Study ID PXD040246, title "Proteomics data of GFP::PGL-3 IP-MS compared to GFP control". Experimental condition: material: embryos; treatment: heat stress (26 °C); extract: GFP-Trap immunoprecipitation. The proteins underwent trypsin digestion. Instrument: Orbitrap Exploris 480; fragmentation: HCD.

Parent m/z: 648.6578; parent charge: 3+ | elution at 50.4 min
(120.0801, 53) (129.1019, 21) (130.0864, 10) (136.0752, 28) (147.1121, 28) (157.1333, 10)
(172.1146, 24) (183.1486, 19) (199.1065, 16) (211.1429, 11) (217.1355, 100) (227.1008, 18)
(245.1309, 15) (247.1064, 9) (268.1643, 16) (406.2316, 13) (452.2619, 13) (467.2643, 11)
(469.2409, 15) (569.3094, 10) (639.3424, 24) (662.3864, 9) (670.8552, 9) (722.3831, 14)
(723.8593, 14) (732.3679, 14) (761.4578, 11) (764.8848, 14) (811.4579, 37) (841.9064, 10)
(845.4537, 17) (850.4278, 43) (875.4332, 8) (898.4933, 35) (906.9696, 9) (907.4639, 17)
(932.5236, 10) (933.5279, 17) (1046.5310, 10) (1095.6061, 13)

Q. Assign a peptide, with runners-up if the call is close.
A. MLGNSTSGTHLIYFFGAK
Certainty: 99%
Lower-ranked matches: n/a

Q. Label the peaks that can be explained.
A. 147.11 [y1]; 569.31 [y5]; 732.37 [y6]; 845.45 [y7]; 1095.61 [y9]; 670.86 [y12^2]; 764.88 [y14^2]; 850.43 [y16^2]; 906.97 [y17^2]; 245.13 [b2]; 129.10 [y1-H2O]; 130.09 [y1-NH3]; 841.91 [y16-NH3^2]; 217.14 [a2]; 120.08 [immonium F]; 136.08 [immonium Y]; 907.46 [y17^2 M+1]

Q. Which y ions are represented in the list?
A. y1, y5, y6, y7, y9, y12, y14, y16 and y17.

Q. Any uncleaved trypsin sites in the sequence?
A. None were missed.